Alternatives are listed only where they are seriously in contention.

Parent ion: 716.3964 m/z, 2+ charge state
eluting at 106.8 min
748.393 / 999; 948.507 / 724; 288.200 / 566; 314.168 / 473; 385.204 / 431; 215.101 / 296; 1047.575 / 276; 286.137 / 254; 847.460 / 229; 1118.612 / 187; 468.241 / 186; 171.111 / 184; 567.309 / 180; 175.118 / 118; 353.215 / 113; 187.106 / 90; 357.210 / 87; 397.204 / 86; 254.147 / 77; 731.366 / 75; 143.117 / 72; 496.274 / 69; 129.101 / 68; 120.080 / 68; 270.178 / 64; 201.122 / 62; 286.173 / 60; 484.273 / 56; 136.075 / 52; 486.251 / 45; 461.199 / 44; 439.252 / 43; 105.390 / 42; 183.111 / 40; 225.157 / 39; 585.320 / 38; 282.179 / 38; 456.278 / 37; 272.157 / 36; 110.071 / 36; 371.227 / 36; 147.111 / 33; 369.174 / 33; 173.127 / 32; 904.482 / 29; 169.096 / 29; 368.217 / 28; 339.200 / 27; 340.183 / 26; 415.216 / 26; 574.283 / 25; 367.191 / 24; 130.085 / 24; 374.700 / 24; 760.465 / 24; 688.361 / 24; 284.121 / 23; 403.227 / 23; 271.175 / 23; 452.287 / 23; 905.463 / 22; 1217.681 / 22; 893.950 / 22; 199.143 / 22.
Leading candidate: VDVAVTVPFTDLR
Confidence: more likely than not, 80%
Also possible: VDVAVTVPFTDIR [less likely, 15%]
Leucine and isoleucine cannot be told apart here.
Observed mass: 1430.778 Da
Peak assignments (first sequence): 175.118 y1 | 288.200 y2 | 403.227 y3 | 748.393 y6 | 374.700 y6 2+ | 847.460 y7 | 948.507 y8 | 1047.575 y9 | 1118.612 y10 | 1217.681 y11 | 215.101 b2 | 314.168 b3 | 385.204 b4 | 484.273 b5 | 585.320 b6 | 271.175 y2-NH3 | 731.366 y6-NH3 | 367.191 b4-H2O | 567.309 b6-H2O | 187.106 a2 | 286.173 a3 | 357.210 a4 | 456.278 a5 | 143.117 int. VA-CO | 171.111 int. VA | 173.127 int. VT-CO | 183.111 int. VT-H2O | 201.122 int. VT | 254.147 int. AVT-H2O | 270.178 int. VAV | 272.157 int. AVT | 286.137 int. DVA | 371.227 int. VAVT | 461.199 int. PFTD | 574.283 int. PFTDL | 120.080 F immonium

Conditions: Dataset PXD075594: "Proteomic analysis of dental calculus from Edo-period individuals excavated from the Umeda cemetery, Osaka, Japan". Recorded for this sample: organism: Homo sapiens; material: dental calculus (archaeological). The digestion used trypsin. How were the spectra acquired? On Q Exactive Plus, using HCD.